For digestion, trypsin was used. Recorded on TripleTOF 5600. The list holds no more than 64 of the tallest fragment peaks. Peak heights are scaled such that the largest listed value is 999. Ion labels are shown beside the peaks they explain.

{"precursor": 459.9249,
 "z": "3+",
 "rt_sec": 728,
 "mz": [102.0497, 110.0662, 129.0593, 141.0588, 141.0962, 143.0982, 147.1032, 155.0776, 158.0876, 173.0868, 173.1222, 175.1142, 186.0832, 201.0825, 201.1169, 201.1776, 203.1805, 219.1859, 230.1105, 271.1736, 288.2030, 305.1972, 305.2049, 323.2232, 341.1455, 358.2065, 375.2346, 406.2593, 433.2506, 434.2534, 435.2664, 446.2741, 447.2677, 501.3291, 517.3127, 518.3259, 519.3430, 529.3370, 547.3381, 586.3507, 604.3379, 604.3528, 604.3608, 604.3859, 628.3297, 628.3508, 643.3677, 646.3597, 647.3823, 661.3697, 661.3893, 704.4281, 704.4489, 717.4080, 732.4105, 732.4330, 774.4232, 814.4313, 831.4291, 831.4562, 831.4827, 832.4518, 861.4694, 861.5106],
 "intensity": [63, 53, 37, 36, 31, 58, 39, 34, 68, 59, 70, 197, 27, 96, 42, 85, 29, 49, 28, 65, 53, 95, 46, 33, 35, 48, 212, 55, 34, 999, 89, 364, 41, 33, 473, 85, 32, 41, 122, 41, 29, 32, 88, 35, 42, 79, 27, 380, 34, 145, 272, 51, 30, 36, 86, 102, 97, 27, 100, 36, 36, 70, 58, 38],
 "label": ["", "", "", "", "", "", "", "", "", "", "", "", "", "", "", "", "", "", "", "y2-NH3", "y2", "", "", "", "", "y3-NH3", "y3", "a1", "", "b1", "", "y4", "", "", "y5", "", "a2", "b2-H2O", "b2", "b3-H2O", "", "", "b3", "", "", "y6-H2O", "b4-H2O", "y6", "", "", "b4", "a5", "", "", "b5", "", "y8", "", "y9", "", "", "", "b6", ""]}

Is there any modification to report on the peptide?
Yes, an iTRAQ 8-plex tag on the N-terminus.

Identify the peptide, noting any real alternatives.
(+304.21)-EIGGAEAASLR
Conf.: firm
Could also be: -

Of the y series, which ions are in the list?
y2, y3, y4, y5, y6, y8 and y9.